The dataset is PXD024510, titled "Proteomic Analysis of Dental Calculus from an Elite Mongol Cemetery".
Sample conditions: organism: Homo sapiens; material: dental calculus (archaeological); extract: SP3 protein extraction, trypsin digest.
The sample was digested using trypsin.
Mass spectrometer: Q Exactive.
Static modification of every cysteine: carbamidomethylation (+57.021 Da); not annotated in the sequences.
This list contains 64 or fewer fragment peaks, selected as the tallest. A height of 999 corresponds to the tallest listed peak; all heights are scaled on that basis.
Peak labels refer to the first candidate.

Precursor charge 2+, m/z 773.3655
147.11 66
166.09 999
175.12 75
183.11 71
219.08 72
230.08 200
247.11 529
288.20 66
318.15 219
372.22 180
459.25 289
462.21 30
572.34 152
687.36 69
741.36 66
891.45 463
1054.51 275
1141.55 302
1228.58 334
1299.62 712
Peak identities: 147.11: y1; 183.11: b2-CH4SO; 219.08: M[+15.9949]A internal; 247.11: b2; 318.15: b3; 372.22: y4; 459.25: y5; 572.34: y6; 687.36: y7; 741.36: parent-CH4SO++; 1228.58: y12; 1299.62: y13
Best hit: VM[+15.9949]AASYGYDISGPAK
Match probability: 0.98
Formula: C68H104N16O23S
Backbone bonds with an ion: 7 of 14
Observed mass: 1544.716 Da
Order not fixed by the main ion series: V1-M2, A4-Y8, G12-A14